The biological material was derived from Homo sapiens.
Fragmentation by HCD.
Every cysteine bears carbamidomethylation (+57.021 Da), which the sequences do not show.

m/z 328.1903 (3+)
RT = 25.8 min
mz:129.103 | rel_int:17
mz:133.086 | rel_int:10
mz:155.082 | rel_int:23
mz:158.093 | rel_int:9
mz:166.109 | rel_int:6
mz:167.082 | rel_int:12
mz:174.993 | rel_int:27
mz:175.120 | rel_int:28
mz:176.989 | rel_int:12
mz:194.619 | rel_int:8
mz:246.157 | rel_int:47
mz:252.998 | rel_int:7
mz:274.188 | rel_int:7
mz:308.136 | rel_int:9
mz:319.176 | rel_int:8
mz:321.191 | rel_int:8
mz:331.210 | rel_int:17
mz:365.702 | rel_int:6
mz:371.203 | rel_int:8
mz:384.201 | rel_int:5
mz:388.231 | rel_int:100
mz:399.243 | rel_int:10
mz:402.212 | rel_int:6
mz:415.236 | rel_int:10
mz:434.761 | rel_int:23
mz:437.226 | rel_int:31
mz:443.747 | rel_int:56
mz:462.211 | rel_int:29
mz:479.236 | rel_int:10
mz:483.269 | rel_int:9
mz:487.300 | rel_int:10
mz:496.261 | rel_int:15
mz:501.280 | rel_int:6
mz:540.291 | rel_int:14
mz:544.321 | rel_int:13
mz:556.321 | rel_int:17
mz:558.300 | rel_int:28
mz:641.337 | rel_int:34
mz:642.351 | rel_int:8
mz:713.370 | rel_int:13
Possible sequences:
1. NARPGVGGVR	0.99
Chemical formula: C40H71N17O12 | Calculated monoisotopic mass: 981.5468 Da | Precursor mass error: +2.3 ppm | Protein: Polymerase delta-interacting protein 3 (POLDIP3, Q9BY77) | Taxon: Homo sapiens | Observed mass: 981.549 Da | Order not fixed by the main ion series: none
Annotated peaks: a2 158.093 | y3++ 166.109 | y1 175.120 | y4++ 194.619 | y2 274.188 | y7++ 321.191 | y3 331.210 | y4-NH3 371.203 | y4 388.231 | y8++ 399.243 | y9++ 434.761 | b5-NH3 479.236 | y5 487.300 | b5 496.261 | y6 544.321